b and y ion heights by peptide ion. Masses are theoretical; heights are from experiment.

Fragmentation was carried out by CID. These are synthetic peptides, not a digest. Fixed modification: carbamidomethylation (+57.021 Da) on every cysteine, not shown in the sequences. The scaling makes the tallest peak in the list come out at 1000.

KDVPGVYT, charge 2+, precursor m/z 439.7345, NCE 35
mz:220.629 int:1 <b4^2>, mz:244.129 int:28 <b2>, mz:249.140 int:6 <b5^2>
mz:283.129 int:581 <y2>, mz:298.674 int:11 <b6^2>, mz:343.198 int:821 <b3>
mz:382.197 int:13 <y3>, mz:439.219 int:1 <y4>, mz:440.250 int:4 <b4>
mz:497.272 int:21 <b5>, mz:536.271 int:994 <y5>, mz:596.340 int:1000 <b6>
mz:635.340 int:18 <y6>, mz:750.367 int:13 <y7>, mz:759.404 int:729 <b7>

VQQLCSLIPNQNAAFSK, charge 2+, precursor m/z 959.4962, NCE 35
mz:356.193 int:5 <b3>, mz:381.213 int:11 <y3>, mz:440.220 int:1 <y8^2>
mz:452.250 int:9 <y4>, mz:469.277 int:8 <b4>, mz:488.746 int:1 <y9^2>
mz:523.287 int:11 <y5>, mz:545.288 int:2 <y10^2>, mz:601.830 int:1 <y11^2>
mz:629.308 int:13 <b5>, mz:637.330 int:15 <y6>, mz:645.346 int:1 <y12^2>
mz:716.340 int:8 <b6>, mz:725.361 int:2 <y13^2>, mz:765.389 int:22 <y7>
mz:781.903 int:4 <y14^2>, mz:829.424 int:82 <b7>, mz:845.933 int:30 <y15^2>
mz:879.432 int:12 <y8>, mz:909.962 int:7 <y16^2>, mz:942.508 int:483 <b8>
mz:976.485 int:1000 <y9>, mz:1039.560 int:4 <b9>, mz:1089.569 int:158 <y10>
mz:1153.603 int:6 <b10>, mz:1202.653 int:27 <y11>, mz:1281.662 int:11 <b11>
mz:1289.685 int:41 <y12>, mz:1395.705 int:3 <b12>, mz:1449.715 int:39 <y13>
mz:1466.742 int:15 <b13>, mz:1537.779 int:18 <b14>, mz:1562.800 int:16 <y14>
mz:1684.848 int:14 <b15>, mz:1690.858 int:4 <y15>, mz:1771.880 int:7 <b16>

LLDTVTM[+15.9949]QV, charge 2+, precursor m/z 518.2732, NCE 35
mz:227.175 int:96 <b2>, mz:246.145 int:100 <y2>, mz:342.202 int:97 <b3>
mz:393.180 int:209 <y3>, mz:443.250 int:109 <b4>, mz:494.228 int:1000 <y4>
mz:542.318 int:668 <b5>, mz:593.296 int:73 <y5>, mz:643.366 int:141 <b6>
mz:694.344 int:60 <y6>, mz:790.401 int:163 <b7>, mz:809.371 int:135 <y7>
mz:918.460 int:289 <b8>, mz:922.455 int:11 <y8>

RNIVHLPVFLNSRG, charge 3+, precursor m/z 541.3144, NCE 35
mz:217.111 int:2 <y4^2>, mz:232.140 int:5 <y2>, mz:242.156 int:8 <b4^2>
mz:271.151 int:2 <b2>, mz:310.685 int:496 <b5^2>, mz:319.172 int:11 <y3>
mz:347.188 int:4 <y6^2>, mz:367.227 int:350 <b6^2>, mz:384.235 int:18 <b3>
mz:396.722 int:12 <y7^2>, mz:415.753 int:60 <b7^2>, mz:433.215 int:79 <y4>
mz:445.248 int:1000 <y8^2>, mz:465.288 int:144 <b8^2>, mz:483.304 int:163 <b4>
mz:501.790 int:161 <y9^2>, mz:546.299 int:44 <y5>, mz:570.320 int:10 <y10^2>
mz:595.364 int:27 <b10^2>, mz:620.363 int:237 <b5>, mz:652.385 int:9 <b11^2>
mz:676.396 int:9 <y12^2>, mz:693.368 int:292 <y6>, mz:695.901 int:13 <b12^2>
mz:733.417 int:612 <y13^2>, mz:733.447 int:612 <b6>, mz:773.952 int:7 <b13^2>
mz:792.436 int:52 <y7>, mz:889.489 int:441 <y8>, mz:929.568 int:5 <b8>
mz:1002.573 int:12 <y9>, mz:1076.636 int:1 <b9>, mz:1139.632 int:1 <y10>

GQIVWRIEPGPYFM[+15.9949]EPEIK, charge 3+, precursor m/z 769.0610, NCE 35
mz:260.197 int:23 <y2>, mz:299.171 int:62 <b3>, mz:308.171 int:4 <y5^2>
mz:389.239 int:6 <y3>, mz:398.240 int:43 <b4>, mz:427.256 int:34 <b7^2>
mz:455.223 int:23 <y7^2>, mz:486.292 int:73 <y4>, mz:491.777 int:57 <b8^2>
mz:540.303 int:25 <b9^2>, mz:584.319 int:36 <b5>, mz:585.281 int:180 <y9^2>
mz:615.335 int:49 <y5>, mz:617.341 int:19 <b11^2>, mz:662.318 int:1000 <y11^2>
mz:698.872 int:75 <b12^2>, mz:740.420 int:100 <b6>, mz:762.370 int:24 <y6>
mz:772.406 int:3 <b13^2>, mz:783.381 int:27 <y13^2>, mz:845.924 int:45 <b14^2>
mz:853.504 int:68 <b7>, mz:861.432 int:86 <y14^2>, mz:909.439 int:42 <y7>
mz:910.445 int:57 <b15^2>, mz:954.472 int:430 <y15^2>, mz:958.972 int:11 <b16^2>
mz:982.547 int:469 <b8>, mz:1004.006 int:562 <y16^2>, mz:1023.493 int:225 <b17^2>
mz:1072.502 int:26 <y8>, mz:1079.600 int:45 <b9>, mz:1080.035 int:45 <b18^2>
mz:1124.577 int:6 <y18^2>, mz:1136.621 int:70 <b10>, mz:1169.555 int:51 <y9>
mz:1226.576 int:24 <y10>, mz:1233.674 int:7 <b11>, mz:1323.629 int:94 <y11>
mz:1396.737 int:10 <b12>, mz:1452.672 int:5 <y12>

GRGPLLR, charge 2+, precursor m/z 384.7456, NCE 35
mz:175.119 int:1000 <y1>, mz:184.606 int:58 <b4^2>, mz:214.130 int:21 <b2>
mz:271.151 int:373 <b3>, mz:278.184 int:9 <y5^2>, mz:288.203 int:30 <y2>
mz:297.690 int:85 <b6^2>, mz:356.235 int:392 <y6^2>, mz:368.204 int:771 <b4>
mz:401.287 int:33 <y3>, mz:481.288 int:407 <b5>, mz:498.340 int:232 <y4>
mz:555.361 int:30 <y5>, mz:594.372 int:325 <b6>, mz:711.462 int:3 <y6>

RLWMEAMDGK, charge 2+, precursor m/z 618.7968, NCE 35
mz:204.134 int:228 <y2>, mz:261.123 int:6 <y5^2>, mz:270.192 int:11 <b2>
mz:319.161 int:79 <y3>, mz:391.165 int:4 <y7^2>, mz:394.200 int:5 <b6^2>
mz:450.202 int:50 <y4>, mz:456.272 int:36 <b3>, mz:484.204 int:4 <y8^2>
mz:517.233 int:9 <b8^2>, mz:521.239 int:160 <y5>, mz:540.746 int:4 <y9^2>
mz:545.744 int:33 <b9^2>, mz:587.312 int:104 <b4>, mz:650.281 int:27 <y6>
mz:716.355 int:237 <b5>, mz:781.322 int:30 <y7>, mz:787.392 int:157 <b6>
mz:918.432 int:245 <b7>, mz:967.401 int:24 <y8>, mz:1033.459 int:1000 <b8>
mz:1080.485 int:38 <y9>, mz:1090.481 int:148 <b9>

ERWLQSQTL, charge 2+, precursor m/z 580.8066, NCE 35
mz:233.150 int:304 <y2>, mz:286.151 int:113 <b2>, mz:293.161 int:10 <b4^2>
mz:357.190 int:4 <b5^2>, mz:361.208 int:57 <y3>, mz:400.706 int:19 <b6^2>
mz:448.240 int:314 <y4>, mz:464.735 int:54 <b7^2>, mz:472.230 int:52 <b3>
mz:515.259 int:1000 <b8^2>, mz:576.299 int:1 <y5>, mz:585.314 int:170 <b4>
mz:689.383 int:31 <y6>, mz:713.373 int:741 <b5>, mz:800.405 int:102 <b6>
mz:875.462 int:165 <y7>, mz:928.464 int:414 <b7>, mz:1029.511 int:68 <b8>
mz:1031.563 int:2 <y8>

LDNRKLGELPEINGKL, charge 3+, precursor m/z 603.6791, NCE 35
mz:216.134 int:2 <y4^2>, mz:229.118 int:40 <b2>, mz:250.135 int:2 <b4^2>
mz:260.197 int:25 <y2>, mz:314.182 int:9 <b5^2>, mz:317.218 int:31 <y3>
mz:337.198 int:1 <y6^2>, mz:343.161 int:13 <b3>, mz:370.724 int:78 <b6^2>
mz:385.724 int:264 <y7^2>, mz:399.235 int:35 <b7^2>, mz:431.261 int:55 <y4>
mz:442.266 int:53 <y8^2>, mz:463.756 int:95 <b8^2>, mz:499.262 int:54 <b4>
mz:506.787 int:279 <y9^2>, mz:520.298 int:1000 <b9^2>, mz:535.298 int:6 <y10^2>
mz:544.345 int:120 <y5>, mz:568.825 int:100 <b10^2>, mz:591.840 int:253 <y11^2>
mz:627.357 int:80 <b5>, mz:633.346 int:247 <b11^2>, mz:655.888 int:32 <y12^2>
mz:673.388 int:73 <y6>, mz:689.888 int:415 <b12^2>, mz:733.938 int:60 <y13^2>
mz:740.441 int:64 <b6>, mz:770.441 int:872 <y7>, mz:775.420 int:410 <b14^2>
mz:790.960 int:28 <y14^2>, mz:797.463 int:94 <b7>, mz:839.468 int:562 <b15^2>
mz:848.473 int:135 <y15^2>, mz:883.525 int:73 <y8>, mz:926.505 int:118 <b8>
mz:1012.567 int:14 <y9>, mz:1039.589 int:195 <b9>, mz:1069.589 int:37 <y10>
mz:1136.642 int:2 <b10>, mz:1182.673 int:1 <y11>, mz:1265.685 int:6 <b11>
mz:1378.769 int:2 <b12>

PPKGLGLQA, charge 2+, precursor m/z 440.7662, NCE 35
mz:195.113 int:11 <b2>, mz:218.114 int:139 <y2>, mz:275.671 int:5 <b6^2>
mz:323.208 int:80 <b3>, mz:331.198 int:156 <y3>, mz:332.213 int:81 <b7^2>
mz:380.229 int:16 <b4>, mz:388.219 int:175 <y4>, mz:392.240 int:179 <y8^2>
mz:396.242 int:1000 <b8^2>, mz:493.313 int:127 <b5>, mz:501.303 int:9 <y5>
mz:550.335 int:53 <b6>, mz:558.325 int:26 <y6>, mz:663.419 int:564 <b7>
mz:686.420 int:49 <y7>, mz:783.472 int:298 <y8>, mz:791.477 int:26 <b8>

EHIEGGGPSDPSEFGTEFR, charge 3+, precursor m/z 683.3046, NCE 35
mz:226.119 int:5 <y3^2>, mz:255.121 int:3 <b4^2>, mz:267.109 int:21 <b2>
mz:305.153 int:8 <y5^2>, mz:312.143 int:4 <b6^2>, mz:322.187 int:143 <y2>
mz:378.687 int:65 <y6^2>, mz:380.193 int:62 <b3>, mz:389.180 int:21 <b8^2>
mz:432.696 int:29 <b9^2>, mz:443.209 int:26 <y7^2>, mz:451.230 int:114 <y3>
mz:486.725 int:6 <y8^2>, mz:490.209 int:368 <b10^2>, mz:509.235 int:81 <b4>
mz:535.251 int:1000 <y9^2>, mz:538.736 int:75 <b11^2>, mz:552.278 int:163 <y4>
mz:566.257 int:27 <b5>, mz:582.252 int:81 <b12^2>, mz:592.765 int:158 <y10^2>
mz:609.299 int:703 <y5>, mz:623.278 int:77 <b6>, mz:636.281 int:61 <y11^2>
mz:646.773 int:479 <b13^2>, mz:713.318 int:64 <y13^2>, mz:720.307 int:852 <b14^2>
mz:741.828 int:22 <y14^2>, mz:748.818 int:222 <b15^2>, mz:756.367 int:611 <y6>
mz:770.339 int:90 <y15^2>, mz:777.353 int:13 <b8>, mz:799.342 int:141 <b16^2>
mz:834.860 int:43 <y16^2>, mz:864.385 int:366 <b9>, mz:885.410 int:134 <y7>
mz:891.402 int:36 <y17^2>, mz:937.397 int:93 <b18^2>, mz:972.442 int:107 <y8>
mz:979.412 int:811 <b10>, mz:1069.495 int:399 <y9>, mz:1076.464 int:3 <b11>
mz:1163.496 int:36 <b12>, mz:1184.522 int:45 <y10>, mz:1271.554 int:13 <y11>
mz:1292.539 int:47 <b13>, mz:1368.607 int:1 <y12>, mz:1425.628 int:1 <y13>
mz:1439.607 int:3 <b14>, mz:1482.650 int:1 <y14>, mz:1496.629 int:1 <b15>

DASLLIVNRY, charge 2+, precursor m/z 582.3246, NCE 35
mz:182.081 int:122 <y1>, mz:187.071 int:18 <b2>, mz:274.103 int:42 <b3>
mz:338.182 int:66 <y2>, mz:387.187 int:136 <b4>, mz:389.235 int:93 <y6^2>
mz:452.225 int:407 <y3>, mz:489.293 int:53 <y8^2>, mz:491.788 int:1000 <b9^2>
mz:500.271 int:410 <b5>, mz:551.294 int:595 <y4>, mz:613.356 int:372 <b6>
mz:664.378 int:578 <y5>, mz:712.424 int:229 <b7>, mz:777.462 int:264 <y6>
mz:826.467 int:51 <b8>, mz:890.546 int:41 <y7>, mz:977.578 int:34 <y8>
mz:982.568 int:363 <b9>, mz:1048.615 int:1 <y9>